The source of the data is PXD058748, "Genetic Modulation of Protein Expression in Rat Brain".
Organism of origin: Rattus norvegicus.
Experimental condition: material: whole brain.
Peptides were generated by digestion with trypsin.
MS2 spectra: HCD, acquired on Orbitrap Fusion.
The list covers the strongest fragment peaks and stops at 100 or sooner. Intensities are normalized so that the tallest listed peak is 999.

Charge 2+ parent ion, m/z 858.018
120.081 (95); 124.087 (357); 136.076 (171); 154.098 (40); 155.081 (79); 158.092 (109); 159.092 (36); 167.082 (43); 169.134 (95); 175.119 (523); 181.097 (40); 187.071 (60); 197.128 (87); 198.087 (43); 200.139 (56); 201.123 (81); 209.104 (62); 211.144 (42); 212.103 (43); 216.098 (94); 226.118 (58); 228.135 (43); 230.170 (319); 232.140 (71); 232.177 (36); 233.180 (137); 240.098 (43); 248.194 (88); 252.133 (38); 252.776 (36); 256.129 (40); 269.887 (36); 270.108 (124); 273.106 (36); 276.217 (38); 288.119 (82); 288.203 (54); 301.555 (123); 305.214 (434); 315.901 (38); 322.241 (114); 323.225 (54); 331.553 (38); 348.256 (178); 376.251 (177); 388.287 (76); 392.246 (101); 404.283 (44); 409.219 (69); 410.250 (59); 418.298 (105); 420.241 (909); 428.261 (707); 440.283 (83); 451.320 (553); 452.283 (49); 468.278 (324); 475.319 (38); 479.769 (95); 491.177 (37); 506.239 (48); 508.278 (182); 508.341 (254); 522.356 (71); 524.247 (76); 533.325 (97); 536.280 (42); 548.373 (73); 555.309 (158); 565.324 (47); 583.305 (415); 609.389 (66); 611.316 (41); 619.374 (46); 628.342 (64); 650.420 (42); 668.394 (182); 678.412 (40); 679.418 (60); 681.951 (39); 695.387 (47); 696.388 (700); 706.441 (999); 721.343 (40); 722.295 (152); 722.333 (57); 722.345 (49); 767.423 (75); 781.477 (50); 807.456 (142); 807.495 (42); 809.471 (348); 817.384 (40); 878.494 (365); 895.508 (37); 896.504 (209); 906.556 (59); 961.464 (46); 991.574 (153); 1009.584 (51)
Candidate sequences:
- (tmtpro)-DYLLSLPTGK(tmtpro) (secure)
PTMs: a TMTpro tag on the N-terminus and a TMTpro tag on K10
Elemental formula: C67[13C]14H133N13[15N]4O22
Explained intensity: 47%
Protein match: VPS39 subunit of HOPS complex (Vps39, A0A0G2KA50)
Residues: 634-643
Observed mass: 1714.021 Da
What each peak is: [(136.076, "imm. Y"), (201.123, "internal-LS"), (211.144, "internal-LP"), (256.129, "internal-PTG"), (305.214, "whole tag"), (392.246, "a1"), (420.241, "b1"), (451.320, "y1"), (508.341, "y2"), (555.309, "a2"), (583.305, "b2"), (609.389, "y3"), (668.394, "a3"), (696.388, "b3"), (706.441, "y4"), (781.477, "a4"), (809.471, "b4"), (878.494, "b5-18"), (896.504, "b5"), (906.556, "y6"), (991.574, "b6-18"), (1009.584, "b6")]